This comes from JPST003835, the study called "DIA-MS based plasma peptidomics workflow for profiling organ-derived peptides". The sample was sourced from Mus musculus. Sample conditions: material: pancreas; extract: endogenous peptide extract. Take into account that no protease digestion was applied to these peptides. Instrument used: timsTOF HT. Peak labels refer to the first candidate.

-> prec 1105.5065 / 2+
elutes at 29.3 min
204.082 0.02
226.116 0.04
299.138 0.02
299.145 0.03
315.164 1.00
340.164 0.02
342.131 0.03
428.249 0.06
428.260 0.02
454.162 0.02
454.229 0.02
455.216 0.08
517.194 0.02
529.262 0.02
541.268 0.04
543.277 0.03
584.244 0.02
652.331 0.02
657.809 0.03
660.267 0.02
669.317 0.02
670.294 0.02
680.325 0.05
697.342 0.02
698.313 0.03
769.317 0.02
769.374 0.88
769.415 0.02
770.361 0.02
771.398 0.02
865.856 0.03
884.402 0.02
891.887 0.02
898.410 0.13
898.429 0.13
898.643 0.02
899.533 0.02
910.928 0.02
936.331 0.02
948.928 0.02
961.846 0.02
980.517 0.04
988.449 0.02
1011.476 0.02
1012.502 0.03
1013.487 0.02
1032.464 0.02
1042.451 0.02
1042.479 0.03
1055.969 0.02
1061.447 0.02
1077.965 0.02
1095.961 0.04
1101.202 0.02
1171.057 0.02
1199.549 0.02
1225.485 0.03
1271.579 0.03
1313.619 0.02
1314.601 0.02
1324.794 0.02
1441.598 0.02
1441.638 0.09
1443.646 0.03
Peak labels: 315.164 y3 | 428.249 y4 | 543.277 y5 | 769.374 y7 | 898.410 y8 | 669.317 b6 | 770.361 b7 | 1441.638 b13 | 226.116 internal-PQ | 342.131 internal-PED | 454.229 internal-DLPQ | 680.325 internal-PEDLPQ
Likeliest peptide: LSEPNQTENDALEPEDLPQA
Confidence: 90%
Intensity explained: 63%
Backbone bonds with an ion: 7 of 19
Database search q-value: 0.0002
From protein: Somatostatin (Sst, P60041)
Stretches of unproven order: L1-Q6, E8-L12, P14-E15, P18-A20